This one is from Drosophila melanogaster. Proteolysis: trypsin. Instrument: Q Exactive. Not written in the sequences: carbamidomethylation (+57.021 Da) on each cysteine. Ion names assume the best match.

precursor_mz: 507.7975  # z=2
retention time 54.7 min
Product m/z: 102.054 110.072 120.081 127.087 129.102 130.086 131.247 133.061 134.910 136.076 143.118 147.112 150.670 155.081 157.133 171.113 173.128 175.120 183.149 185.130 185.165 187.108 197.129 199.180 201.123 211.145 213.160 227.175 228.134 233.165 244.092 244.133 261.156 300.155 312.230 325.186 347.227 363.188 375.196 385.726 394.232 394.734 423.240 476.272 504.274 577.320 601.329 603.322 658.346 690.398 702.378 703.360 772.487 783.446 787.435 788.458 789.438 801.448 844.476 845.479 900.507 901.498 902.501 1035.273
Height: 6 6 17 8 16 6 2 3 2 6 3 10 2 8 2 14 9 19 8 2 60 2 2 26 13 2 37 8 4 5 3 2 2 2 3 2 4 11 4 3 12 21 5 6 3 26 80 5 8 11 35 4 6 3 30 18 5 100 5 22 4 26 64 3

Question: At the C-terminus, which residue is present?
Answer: K = lysine.

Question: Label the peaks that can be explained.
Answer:
- y1 +K, 147.112
- y3 +SE, 363.188
- y4 +L, 476.272
- y5 +T, 577.320
- y6 +L, 690.398
- y7^2+ +P, 394.232
- y8 +G, 844.476
- y9 +G, 901.498
- b2 +LG, 171.113
- b3 +G, 228.134
- b4 +P, 325.186
- y1-H2O, 129.102
- y1-NH3, 130.086
- a2, 143.118
- imm(E), 102.054

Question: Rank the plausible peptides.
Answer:
#1 LGGPLTLSEK: 0.99